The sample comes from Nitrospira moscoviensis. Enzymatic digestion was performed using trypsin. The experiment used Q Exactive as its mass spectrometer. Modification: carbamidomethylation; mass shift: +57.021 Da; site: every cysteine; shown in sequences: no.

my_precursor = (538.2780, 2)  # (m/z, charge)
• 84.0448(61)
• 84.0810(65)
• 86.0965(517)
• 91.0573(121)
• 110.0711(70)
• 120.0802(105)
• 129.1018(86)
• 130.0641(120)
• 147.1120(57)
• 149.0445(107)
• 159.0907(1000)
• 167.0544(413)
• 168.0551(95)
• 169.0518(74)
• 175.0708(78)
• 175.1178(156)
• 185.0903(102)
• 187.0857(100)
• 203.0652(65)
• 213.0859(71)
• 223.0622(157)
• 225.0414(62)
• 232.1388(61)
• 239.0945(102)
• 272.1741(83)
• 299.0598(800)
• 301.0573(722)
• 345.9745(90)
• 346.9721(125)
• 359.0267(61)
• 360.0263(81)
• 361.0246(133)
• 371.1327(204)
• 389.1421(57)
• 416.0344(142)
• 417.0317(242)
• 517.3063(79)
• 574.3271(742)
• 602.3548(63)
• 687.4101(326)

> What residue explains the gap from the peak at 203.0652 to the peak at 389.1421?
A difference of 186.0769 is observed; it matches tryptophan (W), residue mass 186.0793.

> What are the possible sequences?
DSWIGSLAAR, 99%

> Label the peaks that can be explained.
y1 at 175.1178, y5 at 517.3063, y6 at 574.3271, y7 at 687.4101, b2 at 203.0652, b3 at 389.1421, b3-H2O at 371.1327, a2 at 175.0708, imm(L/I) at 86.0965, imm(W) at 159.0907

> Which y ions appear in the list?
y1, y5, y6 and y7.

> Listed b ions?
b2 and b3.

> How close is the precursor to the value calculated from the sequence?
The expected m/z is 538.2802, making the error -4.1 ppm.

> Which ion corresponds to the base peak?
m/z 159.0907 is due to imm(W), that is, the immonium ion of tryptophan.